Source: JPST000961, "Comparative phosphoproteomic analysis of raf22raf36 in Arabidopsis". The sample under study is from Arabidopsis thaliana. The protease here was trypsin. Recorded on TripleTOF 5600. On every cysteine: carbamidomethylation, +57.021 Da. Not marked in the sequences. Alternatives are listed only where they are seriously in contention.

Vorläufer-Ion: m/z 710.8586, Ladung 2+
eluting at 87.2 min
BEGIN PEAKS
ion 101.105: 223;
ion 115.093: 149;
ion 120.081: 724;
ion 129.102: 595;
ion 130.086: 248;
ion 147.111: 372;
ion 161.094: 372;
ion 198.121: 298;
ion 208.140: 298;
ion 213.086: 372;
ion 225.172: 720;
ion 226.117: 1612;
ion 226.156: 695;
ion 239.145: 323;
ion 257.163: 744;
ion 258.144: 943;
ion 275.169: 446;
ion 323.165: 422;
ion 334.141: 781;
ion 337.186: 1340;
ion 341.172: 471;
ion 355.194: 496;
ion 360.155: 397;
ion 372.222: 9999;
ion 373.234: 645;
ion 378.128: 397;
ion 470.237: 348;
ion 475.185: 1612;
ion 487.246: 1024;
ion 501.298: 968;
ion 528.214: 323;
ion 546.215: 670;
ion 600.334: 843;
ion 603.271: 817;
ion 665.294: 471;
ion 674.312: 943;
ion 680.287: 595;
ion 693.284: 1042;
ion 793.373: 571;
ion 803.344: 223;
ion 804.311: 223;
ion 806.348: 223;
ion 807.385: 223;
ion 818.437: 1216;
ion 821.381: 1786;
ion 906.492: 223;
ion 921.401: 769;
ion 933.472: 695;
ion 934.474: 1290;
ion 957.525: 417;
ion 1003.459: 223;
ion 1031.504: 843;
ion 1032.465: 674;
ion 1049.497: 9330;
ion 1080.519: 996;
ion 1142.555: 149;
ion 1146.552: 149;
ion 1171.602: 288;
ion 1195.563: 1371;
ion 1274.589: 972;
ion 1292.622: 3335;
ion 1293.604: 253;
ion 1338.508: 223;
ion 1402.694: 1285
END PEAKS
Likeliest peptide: KPDFDAFIDPQK (very high)
Calculated monoisotopic mass: 1419.7034 Da | Mass error: -0.6 ppm | Explained intensity: 76% | Backbone bonds with an ion: 11 of 11
Peak identities: 120.081: immonium F, 129.102: y1-H2O, 130.086: y1-NH3, 147.111: y1, 208.140: b2-H2O, 213.086: internal-PD, 226.117: internal-PQ, 226.156: b2, 257.163: y2-H2O, 258.144: y2-NH3, 275.169: y2, 323.165: b3-H2O, 334.141: internal-FDA, 355.194: y3-NH3, 360.155: internal-PDF, 372.222: y3, 378.128: internal-DFD, 470.237: b4-H2O, 487.246: y4, 546.215: internal-PDFDA, 600.334: y5, 603.271: b5, 674.312: b6, 693.284: internal-PDFDAF, 818.437: y7, 821.381: b7, 933.472: y8, 934.474: b8, 1032.465: b9-NH3, 1049.497: b9, 1080.519: y9, 1146.552: b10, 1195.563: y10, 1274.589: b11, 1292.622: y11